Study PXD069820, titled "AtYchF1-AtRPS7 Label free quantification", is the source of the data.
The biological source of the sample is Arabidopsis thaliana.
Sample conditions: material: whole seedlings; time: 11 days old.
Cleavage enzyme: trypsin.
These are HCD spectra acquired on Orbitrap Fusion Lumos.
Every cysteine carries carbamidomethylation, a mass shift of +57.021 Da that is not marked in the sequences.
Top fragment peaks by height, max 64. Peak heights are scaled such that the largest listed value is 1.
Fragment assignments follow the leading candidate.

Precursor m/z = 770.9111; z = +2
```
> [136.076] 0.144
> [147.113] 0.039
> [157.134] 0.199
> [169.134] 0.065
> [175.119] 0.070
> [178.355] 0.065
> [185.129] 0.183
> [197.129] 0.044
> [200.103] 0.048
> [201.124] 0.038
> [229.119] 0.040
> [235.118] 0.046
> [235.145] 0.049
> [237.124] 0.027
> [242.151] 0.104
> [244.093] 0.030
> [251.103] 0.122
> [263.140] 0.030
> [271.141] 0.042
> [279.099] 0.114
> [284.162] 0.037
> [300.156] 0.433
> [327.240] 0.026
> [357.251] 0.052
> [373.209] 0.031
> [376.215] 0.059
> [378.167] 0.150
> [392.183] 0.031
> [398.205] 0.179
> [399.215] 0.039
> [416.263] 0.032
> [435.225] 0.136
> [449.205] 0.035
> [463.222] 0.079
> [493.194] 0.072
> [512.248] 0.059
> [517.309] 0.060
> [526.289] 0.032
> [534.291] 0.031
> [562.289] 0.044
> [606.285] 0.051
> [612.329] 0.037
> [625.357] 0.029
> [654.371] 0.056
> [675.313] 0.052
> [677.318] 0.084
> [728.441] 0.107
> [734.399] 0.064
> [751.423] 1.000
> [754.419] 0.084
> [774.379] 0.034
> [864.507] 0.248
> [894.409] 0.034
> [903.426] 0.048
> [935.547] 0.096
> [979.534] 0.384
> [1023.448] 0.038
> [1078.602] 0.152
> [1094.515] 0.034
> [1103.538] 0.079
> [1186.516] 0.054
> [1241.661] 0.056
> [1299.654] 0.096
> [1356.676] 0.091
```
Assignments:
* 175.119 = y1 +R
* 416.263 = y3 +QI
* 517.309 = y4 +T
* 654.371 = y5 +H
* 751.423 = y6 +P
* 376.215 = y6²⁺
* 864.507 = y7 +I
* 979.534 = y8 +D
* 1078.602 = y9 +V
* 1241.661 = y10 +Y
* 185.129 = b2 +AL
* 300.156 = b3 +D
* 463.222 = b4 +Y
* 562.289 = b5 +V
* 677.318 = b6 +D
* 734.399 = y6-NH3
* 612.329 = y10-H2O²⁺
* 157.134 = a2
* 435.225 = a4
* 534.291 = a5
* 201.124 = internal LD-CO
* 229.119 = internal LD
* 235.118 = internal PH
* 235.145 = internal YV-CO
* 242.151 = internal QI
* 251.103 = internal DY-CO
* 263.140 = internal YV
* 279.099 = internal DY
* 378.167 = internal DYV
* 392.183 = internal LDY
* 493.194 = internal DYVD
* 136.076 = immonium Y
Peptide call: ALDYVDIPHTQIR, probability 99%
Modifications: none | Formula: C69H109N19O21 | Calculated mass: 1539.8045 Da | Precursor error: +2.0 ppm | Share of listed intensity explained: 71% | Backbone bonds with an ion: 10 of 12 | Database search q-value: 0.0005 | Cleavage: one end was not made by the enzyme | Order taken from the database: A1-L2, Q11-I12